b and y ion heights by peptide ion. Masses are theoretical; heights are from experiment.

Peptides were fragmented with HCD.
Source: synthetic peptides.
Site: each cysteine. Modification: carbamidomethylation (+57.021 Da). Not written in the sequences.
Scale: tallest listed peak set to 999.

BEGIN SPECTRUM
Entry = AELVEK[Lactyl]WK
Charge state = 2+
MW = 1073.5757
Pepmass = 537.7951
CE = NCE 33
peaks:
147.1128(128) y1
201.0870(999) b2
314.1711(273) b3
333.1921(436) y2
381.2133(30) y5++
413.2395(23) b4
437.7553(19) y6++
533.3082(382) y3
662.3508(838) y4
742.3981(8) b6
761.4192(859) y5
874.5033(796) y6
1003.5459(42) y7
END SPECTRUM

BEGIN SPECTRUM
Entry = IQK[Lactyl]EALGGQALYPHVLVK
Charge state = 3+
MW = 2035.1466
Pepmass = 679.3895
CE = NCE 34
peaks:
147.1128(391) y1
242.1499(297) b2
246.1812(84) y2
298.2000(44) y5++
346.7263(106) y6++
359.2653(132) y3
378.2185(74) b6++
406.7292(102) b7++
428.2580(53) y7++
435.2400(48) b8++
442.2660(208) b3
458.3337(122) y4
534.7878(63) b10++
571.3086(97) b4
595.3926(126) y5
641.3693(57) y12++
642.3457(253) b5
692.4454(999) y6
755.4298(141) b6
812.4512(87) b7
855.5087(529) y7
869.4727(42) b8
968.5928(284) y8
997.5313(76) b9
1039.6299(263) y9
1068.5684(106) b10
1224.7100(58) y11
1281.7313(197) y12
END SPECTRUM

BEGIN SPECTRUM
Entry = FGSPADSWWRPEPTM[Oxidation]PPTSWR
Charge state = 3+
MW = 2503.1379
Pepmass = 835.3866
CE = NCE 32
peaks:
175.1190(355) y1
205.0972(999) b2
292.1292(309) b3
323.6690(7) y5++
372.1954(572) y6++
389.1819(47) b4
445.7131(97) y7++
448.2303(58) y3
460.2191(122) b5
496.2369(33) y8++
544.7633(103) y9++
549.2780(26) y4
575.2460(33) b6
609.2846(31) y10++
644.2989(68) b11++
646.3307(128) y5
657.8110(87) y11++
662.2780(30) b7
735.8616(233) y12++
743.3835(537) y6
807.8704(6) b14++
828.9012(461) y13++
890.4189(90) y7
921.9409(324) y14++
965.4568(567) y15++
991.4666(428) y8
1022.9703(480) y16++
1058.4889(603) y17++
1072.4807(42) b19++
1088.5193(159) y9
1107.0153(655) y18++
1150.5312(86) y19++
1179.0420(142) y20++
1217.5619(45) y10
1314.6147(72) y11
1470.7158(7) y12
1761.7689(4) b15
END SPECTRUM

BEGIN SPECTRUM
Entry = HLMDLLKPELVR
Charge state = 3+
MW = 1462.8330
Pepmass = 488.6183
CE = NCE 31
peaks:
175.1190(153) y1
191.5990(3) b3++
251.1503(250) b2
274.1874(19) y2
307.1870(311) y5++
362.1965(12) b6++
371.2345(87) y6++
382.1907(32) b3
387.2714(130) y3
427.7766(10) y7++
474.7704(6) b8++
484.3186(52) y8++
497.2177(164) b4
516.3140(97) y4
539.2917(13) b9++
541.8320(38) y9++
595.8337(14) b10++
607.3523(68) y10++
610.3018(332) b5
613.3668(999) y5
663.8943(42) y11++
723.3858(184) b6
741.4617(120) y6
851.4808(20) b7
854.5458(22) y7
967.6299(3) y8
1082.6569(20) y9
END SPECTRUM

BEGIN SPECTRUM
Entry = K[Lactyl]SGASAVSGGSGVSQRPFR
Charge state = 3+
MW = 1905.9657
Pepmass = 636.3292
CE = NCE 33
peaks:
175.1190(90) y1
288.1554(154) b2
288.1743(10) y4++
345.1768(197) b3
416.2140(67) b4
419.2401(72) y3
473.7645(9) y8++
503.2460(15) b5
517.2805(8) y9++
545.7913(18) y10++
574.3020(101) y11++
617.8180(350) y12++
667.3522(255) y13++
673.3515(24) b7
702.8707(315) y14++
746.3868(586) y15++
781.9053(185) y16++
790.4318(7) y6
793.4001(10) b17++
810.4161(999) y17++
853.9321(734) y18++
1147.5967(15) y11
1234.6287(35) y12
END SPECTRUM

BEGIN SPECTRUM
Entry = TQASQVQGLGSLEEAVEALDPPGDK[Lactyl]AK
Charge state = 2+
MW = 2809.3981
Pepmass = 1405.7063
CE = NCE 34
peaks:
147.1128(46) y1
230.1135(53) b2
687.3672(70) y6
784.4199(999) y7
899.4469(33) y8
END SPECTRUM

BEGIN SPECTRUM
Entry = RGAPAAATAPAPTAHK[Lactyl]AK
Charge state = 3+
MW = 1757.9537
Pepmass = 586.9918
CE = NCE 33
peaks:
147.1128(999) y1
412.7349(321) y7++
453.2568(187) b5
524.2939(430) b6
555.3250(915) y4
595.3311(281) b7
696.3787(250) b8
767.4158(596) b9
824.4625(783) y7
895.4996(330) y8
992.5524(545) y9
END SPECTRUM